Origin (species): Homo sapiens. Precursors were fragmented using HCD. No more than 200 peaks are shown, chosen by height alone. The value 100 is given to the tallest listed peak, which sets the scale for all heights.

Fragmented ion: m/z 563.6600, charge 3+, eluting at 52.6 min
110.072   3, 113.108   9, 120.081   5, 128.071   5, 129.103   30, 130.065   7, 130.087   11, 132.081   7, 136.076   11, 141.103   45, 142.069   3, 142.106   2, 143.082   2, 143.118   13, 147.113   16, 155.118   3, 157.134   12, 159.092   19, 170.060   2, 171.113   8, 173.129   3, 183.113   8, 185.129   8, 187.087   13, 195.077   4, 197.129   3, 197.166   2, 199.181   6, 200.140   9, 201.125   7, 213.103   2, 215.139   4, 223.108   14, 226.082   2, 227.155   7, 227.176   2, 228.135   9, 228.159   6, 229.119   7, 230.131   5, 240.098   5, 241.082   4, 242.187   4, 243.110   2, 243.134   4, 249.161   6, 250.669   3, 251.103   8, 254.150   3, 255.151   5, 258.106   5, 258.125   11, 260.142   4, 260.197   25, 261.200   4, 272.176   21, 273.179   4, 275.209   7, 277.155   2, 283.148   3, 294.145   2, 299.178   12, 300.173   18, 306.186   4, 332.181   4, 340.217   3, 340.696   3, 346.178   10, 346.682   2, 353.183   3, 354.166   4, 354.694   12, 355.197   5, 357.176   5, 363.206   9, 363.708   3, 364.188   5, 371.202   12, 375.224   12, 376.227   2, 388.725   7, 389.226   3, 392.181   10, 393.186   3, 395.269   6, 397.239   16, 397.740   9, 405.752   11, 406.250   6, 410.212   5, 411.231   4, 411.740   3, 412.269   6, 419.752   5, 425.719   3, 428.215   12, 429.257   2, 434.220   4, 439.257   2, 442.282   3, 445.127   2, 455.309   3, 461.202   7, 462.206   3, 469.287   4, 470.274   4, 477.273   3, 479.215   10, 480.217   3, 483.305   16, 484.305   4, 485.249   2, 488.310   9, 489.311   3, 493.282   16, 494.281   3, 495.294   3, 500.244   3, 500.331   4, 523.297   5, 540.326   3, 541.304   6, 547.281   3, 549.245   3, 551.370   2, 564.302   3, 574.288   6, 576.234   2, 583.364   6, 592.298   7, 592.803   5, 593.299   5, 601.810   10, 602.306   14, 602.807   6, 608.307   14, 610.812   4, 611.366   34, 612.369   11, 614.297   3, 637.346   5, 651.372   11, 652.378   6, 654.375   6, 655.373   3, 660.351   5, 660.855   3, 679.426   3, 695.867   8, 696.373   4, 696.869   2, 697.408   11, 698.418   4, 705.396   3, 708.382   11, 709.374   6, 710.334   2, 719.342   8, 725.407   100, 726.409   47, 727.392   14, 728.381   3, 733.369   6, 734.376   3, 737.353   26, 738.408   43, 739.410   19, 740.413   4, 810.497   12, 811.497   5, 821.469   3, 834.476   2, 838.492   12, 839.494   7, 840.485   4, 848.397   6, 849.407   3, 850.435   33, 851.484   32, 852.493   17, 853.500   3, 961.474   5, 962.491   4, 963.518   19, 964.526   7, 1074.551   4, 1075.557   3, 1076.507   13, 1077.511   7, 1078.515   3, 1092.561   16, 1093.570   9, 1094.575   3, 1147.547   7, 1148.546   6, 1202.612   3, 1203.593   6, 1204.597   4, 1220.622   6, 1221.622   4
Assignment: [Carbamyl]-VRLAQNILSYLDLK
Confidence in the match: high, 99%
Mods: carbamylation on the N-terminus
Molecular formula: C76H129N21O22
Calculated monoisotopic mass: 1687.9621 Da
Precursor error: -2.3 ppm
Measured neutral mass: 1687.958 Da
Residues the ladder does not order: R2-L3
Explained peaks:
ion	m/z
y_1-H2O	129.10
y_1-NH3	130.09
immonium Y	136.08
b_1	143.08
y_1	147.11
y_2-H2O	242.19
y_2	260.20
y_2+i	261.20
b_5²⁺	306.19
int. LSY-H2O	346.18
b_6-NH3²⁺	354.69
b_6-NH3²⁺+i	355.20
b_6²⁺	363.21
b_6²⁺+i	363.71
int. LSY	364.19
y_3	375.22
y_3+i	376.23
int. YLD	392.18
int. YLD+i	393.19
b_7-NH3²⁺	411.23
b_3	412.27
b_7²⁺	419.75
a_4	455.31
int. RLAQ	469.29
int. ILSY	477.27
int. SYLD	479.22
int. SYLD+i	480.22
b_4	483.31
b_4+i	484.31
y_4	488.31
y_4+i	489.31
b_5	611.37
b_5+i	612.37
y_5	651.37
y_5+i	652.38
a_6	697.41
a_6+i	698.42
b_6-NH3	708.38
b_6	725.41
b_6+i	726.41
y_6	738.41
y_6+i	739.41
y_6+2i	740.41
a_7	810.50
a_7+i	811.50
b_7-NH3	821.47
b_7	838.49
b_7+i	839.49
y_7	851.48
y_7+i	852.49
y_7+2i	853.50